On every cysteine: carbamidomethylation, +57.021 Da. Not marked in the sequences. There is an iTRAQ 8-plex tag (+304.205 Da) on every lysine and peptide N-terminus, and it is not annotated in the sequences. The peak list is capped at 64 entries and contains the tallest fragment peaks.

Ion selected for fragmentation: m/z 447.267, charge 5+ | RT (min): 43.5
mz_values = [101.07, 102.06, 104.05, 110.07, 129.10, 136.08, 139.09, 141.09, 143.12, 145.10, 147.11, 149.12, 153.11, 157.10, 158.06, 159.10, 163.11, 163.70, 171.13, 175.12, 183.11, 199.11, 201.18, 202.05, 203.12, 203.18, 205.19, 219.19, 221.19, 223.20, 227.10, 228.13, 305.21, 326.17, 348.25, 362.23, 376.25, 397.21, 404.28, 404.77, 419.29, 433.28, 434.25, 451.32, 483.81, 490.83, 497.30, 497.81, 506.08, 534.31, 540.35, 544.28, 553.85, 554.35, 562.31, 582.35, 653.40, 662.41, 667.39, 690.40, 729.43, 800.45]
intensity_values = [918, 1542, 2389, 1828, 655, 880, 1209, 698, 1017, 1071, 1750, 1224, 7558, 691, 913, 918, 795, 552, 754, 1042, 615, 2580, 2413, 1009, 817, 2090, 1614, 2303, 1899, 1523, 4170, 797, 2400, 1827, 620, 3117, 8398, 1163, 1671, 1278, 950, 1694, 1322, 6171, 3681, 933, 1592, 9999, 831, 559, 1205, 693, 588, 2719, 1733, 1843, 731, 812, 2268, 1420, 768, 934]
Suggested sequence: AKGEIPEVAFMK - firm, 99%
Mods: only the fixed ones | Chemical formula: C81[13C]21H170N23[15N]3O26S | Share of listed intensity explained: 38% | Cleavages seen: 10 of 11 | Protein match: Nuclear RNA export factor 1 (NXF1, A0A452E2P3) | Species: Capra hircus | Neutral mass: 2231.299 Da | Residues the ladder does not order: P6-E7
Peak identities:
mz,ion
451.32,y1
582.35,y2
729.43,y3
800.45,y4
376.25,b1
404.77,b2²⁺
433.28,b3²⁺
497.81,b4²⁺
554.35,b5²⁺
667.39,b7²⁺
348.25,a1
544.28,int(PEVAF)
102.06,Imm-E
104.05,Imm-M
305.21,whole tag

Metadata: Sample: Capra hircus. Proteolytic enzyme: trypsin. What were the spectra measured on? Q Exactive HF.